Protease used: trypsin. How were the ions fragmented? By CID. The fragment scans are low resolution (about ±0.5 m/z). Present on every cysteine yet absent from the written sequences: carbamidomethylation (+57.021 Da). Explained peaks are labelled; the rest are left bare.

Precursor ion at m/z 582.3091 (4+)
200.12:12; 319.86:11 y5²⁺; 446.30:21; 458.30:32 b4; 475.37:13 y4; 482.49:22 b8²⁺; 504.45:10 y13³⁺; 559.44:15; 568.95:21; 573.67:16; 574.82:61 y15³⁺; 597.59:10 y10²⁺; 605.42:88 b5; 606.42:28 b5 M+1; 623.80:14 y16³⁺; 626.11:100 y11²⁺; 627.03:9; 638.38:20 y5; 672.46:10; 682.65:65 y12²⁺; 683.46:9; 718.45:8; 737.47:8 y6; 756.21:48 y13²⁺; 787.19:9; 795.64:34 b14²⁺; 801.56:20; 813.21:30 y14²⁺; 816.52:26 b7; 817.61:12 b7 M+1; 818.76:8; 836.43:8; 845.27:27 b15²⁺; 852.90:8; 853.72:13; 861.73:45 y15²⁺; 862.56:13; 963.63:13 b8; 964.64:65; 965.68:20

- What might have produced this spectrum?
  - RSTIFPNFIGHTFAVYDGRK	99%

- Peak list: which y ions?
  y4, y5, y6, y10, y11, y12, y13, y14, y15 and y16.

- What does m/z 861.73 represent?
  At m/z 861.73: y15²⁺, corresponding to the last 15 residues (PNFIGHTFAVYDGRK), charge 2+.

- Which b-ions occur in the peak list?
  b4, b5, b7, b8, b14 and b15.

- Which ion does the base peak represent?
  Peak at m/z 626.11, assigned y11²⁺: the last 11 residues (GHTFAVYDGRK), charge 2+.